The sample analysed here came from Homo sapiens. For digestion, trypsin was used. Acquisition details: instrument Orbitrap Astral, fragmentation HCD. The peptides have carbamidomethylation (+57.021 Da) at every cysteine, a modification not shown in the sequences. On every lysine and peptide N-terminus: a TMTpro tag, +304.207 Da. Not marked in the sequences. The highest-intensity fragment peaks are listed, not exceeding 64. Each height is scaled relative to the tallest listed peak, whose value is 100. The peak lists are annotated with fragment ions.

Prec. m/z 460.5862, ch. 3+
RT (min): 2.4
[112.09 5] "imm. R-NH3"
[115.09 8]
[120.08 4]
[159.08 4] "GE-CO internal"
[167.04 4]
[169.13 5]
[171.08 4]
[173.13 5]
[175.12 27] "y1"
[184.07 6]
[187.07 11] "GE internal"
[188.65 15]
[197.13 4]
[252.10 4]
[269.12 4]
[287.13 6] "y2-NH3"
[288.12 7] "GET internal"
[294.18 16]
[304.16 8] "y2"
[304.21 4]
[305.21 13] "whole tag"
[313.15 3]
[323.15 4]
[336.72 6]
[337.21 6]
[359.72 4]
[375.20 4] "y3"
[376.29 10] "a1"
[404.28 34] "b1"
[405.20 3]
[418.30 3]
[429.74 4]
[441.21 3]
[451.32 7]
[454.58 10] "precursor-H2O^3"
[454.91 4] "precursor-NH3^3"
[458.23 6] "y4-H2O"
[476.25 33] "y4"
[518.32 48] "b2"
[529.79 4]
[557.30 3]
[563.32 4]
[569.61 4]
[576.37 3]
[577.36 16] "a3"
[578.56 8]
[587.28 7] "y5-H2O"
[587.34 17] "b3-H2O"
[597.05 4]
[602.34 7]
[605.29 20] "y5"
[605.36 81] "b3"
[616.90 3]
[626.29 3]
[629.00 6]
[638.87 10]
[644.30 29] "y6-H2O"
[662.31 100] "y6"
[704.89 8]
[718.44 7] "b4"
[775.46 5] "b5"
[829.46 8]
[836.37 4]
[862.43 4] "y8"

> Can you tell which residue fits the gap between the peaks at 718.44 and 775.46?
The distance between the peaks is 57.02, which fits the residue mass of glycine (G), 57.02.

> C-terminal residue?
Arginine (R).

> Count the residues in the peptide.
It has 10 residues.

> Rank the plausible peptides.
VNSLGETAER
Confidence in the match: 99%

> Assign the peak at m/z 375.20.
The peak at m/z 375.20 is y3: the last 3 residues (AER), charge 1+.